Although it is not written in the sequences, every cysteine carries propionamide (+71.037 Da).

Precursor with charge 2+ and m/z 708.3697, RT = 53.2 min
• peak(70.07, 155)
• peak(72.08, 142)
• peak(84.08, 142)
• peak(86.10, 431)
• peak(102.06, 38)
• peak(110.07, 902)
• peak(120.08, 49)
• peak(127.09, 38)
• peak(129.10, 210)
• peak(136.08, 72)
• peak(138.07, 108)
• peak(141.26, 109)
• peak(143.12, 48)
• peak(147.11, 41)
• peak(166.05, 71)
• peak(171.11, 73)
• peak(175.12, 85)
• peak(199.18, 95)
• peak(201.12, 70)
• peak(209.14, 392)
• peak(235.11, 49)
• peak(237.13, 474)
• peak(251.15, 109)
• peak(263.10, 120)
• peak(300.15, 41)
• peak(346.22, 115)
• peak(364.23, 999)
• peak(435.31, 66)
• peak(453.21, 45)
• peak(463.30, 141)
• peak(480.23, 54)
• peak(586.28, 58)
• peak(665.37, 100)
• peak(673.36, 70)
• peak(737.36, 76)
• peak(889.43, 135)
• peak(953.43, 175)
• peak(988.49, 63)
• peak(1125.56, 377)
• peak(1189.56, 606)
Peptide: LLHVTDTGVGM[Oxidation]TR (0.99)
Formula: C59H102N18O20S
Calculated mass: 1414.7238 Da
Precursor error: +0.7 ppm
Explained intensity: 79%
Backbone bonds with an ion: 6 of 12
Protein's organism: Homo sapiens
Precursor neutral mass: 1414.725 Da
Specificity: one end was not made by the enzyme
Peaks accounted for:
| m/z | ion |
|---|---|
| 175.12 | y1 |
| 480.23 | y4 |
| 737.36 | y7 |
| 953.43 | y9 |
| 1189.56 | y11 |
| 364.23 | b3 |
| 463.30 | b4 |
| 673.36 | y7-CH4SO |
| 889.43 | y9-CH4SO |
| 1125.56 | y11-CH4SO |
| 586.28 | y11-H2O^2+ |
| 346.22 | b3-H2O |
| 199.18 | a2 |
| 435.31 | a4 |
| 201.12 | internal-VT |
| 209.14 | internal-HV-CO |
| 237.13 | internal-HV |
| 251.15 | internal-LH |
| 453.21 | internal-HVTD |
| 72.08 | imm V |
| 86.10 | imm L/I |
| 110.07 | imm H |

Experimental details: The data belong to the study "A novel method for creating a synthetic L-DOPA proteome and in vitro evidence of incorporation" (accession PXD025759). Source species: Homo sapiens. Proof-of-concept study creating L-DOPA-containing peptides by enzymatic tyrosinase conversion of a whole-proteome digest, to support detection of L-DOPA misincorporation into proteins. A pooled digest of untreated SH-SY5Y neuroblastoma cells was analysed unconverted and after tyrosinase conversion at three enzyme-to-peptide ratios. Sample conditions: strain: SH-SY5Y; material: cell lysate tryptic digest (pooled, untreated cells); treatment: tyrosinase conversion; dose: tyrosinase:peptide 1:1. The sample was digested using trypsin. Analysis was carried out on Q Exactive.